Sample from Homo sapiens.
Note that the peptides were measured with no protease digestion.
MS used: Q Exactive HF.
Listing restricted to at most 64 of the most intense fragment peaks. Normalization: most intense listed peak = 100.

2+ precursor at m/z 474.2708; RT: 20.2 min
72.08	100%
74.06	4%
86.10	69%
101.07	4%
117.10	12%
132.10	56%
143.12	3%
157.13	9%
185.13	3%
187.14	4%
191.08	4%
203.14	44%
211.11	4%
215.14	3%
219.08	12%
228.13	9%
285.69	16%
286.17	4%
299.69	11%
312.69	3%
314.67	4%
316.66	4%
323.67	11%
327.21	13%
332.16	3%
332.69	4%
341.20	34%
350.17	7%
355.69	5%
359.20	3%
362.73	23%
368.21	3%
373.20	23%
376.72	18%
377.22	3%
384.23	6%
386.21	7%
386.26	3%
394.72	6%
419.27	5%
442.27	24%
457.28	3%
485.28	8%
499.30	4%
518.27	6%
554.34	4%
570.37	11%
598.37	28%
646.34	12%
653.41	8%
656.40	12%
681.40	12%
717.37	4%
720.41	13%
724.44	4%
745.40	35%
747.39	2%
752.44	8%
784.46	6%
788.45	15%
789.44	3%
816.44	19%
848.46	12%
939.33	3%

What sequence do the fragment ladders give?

The precursor is at m/z 474.2708, its charge is 2+, and its neutral mass is 946.527 Da.

In the y series, reading runs from the C-terminus and begins at water plus a proton (19.018):
y1 132.10: +113.08 = L/I
y2 203.14: +71.04 = A
y3 350.17: +147.03 = M(+15.99)
y ion 720.41: +370.24 = residues not identified by this step
y ion 848.46: +128.05 = Q
From the last y ion to the intact peptide (MH+): 99.07 = V

b series from the N-terminal end, starting value H+ (1.007):
b2 228.13: +227.12 = a gap, perhaps A + R, or L/I + N, or Q + V
b3 384.23: +156.10 = R
b4 485.28: +101.05 = T
b5 598.37: +113.09 = L/I
b6 745.40: +147.03 = M(+15.99)
b7 816.44: +71.04 = A
Remainder from the last b ion to MH+ minus water: 113.08 = L/I

Peptide: VQRTLM[+15.9949]AL | calculated mass: 946.527 Da. The mass differences alone cannot distinguish L from I.

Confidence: 99%
Interpreted peaks:
  72.08 V immonium
  74.06 T immonium
  86.10 L/I immonium
  101.07 Q immonium
  132.10 y1
  185.13 y2-18
  187.14 int(TL-28)
  191.08 int(M[+15.9949]A-28)
  203.14 y2
  211.11 b2-17
  215.14 int(TL)
  219.08 int(M[+15.9949]A)
  228.13 b2
  286.17 y3-64
  299.69 b5^2
  332.16 y3-18
  350.17 y3
  373.20 b6^2
  384.23 b3
  386.21 int(QRT)
  442.27 p-64^2
  457.28 a4
  485.28 b4
  499.30 int(QRTL)
  518.27 int(RTLM[+15.9949])
  570.37 a5
  598.37 b5
  656.40 y6-64
  681.40 b6-64
  720.41 y6
  745.40 b6
  752.44 b7-64
  784.46 y7-64
  788.45 a7
  789.44 a7 13C
  816.44 b7
  848.46 y7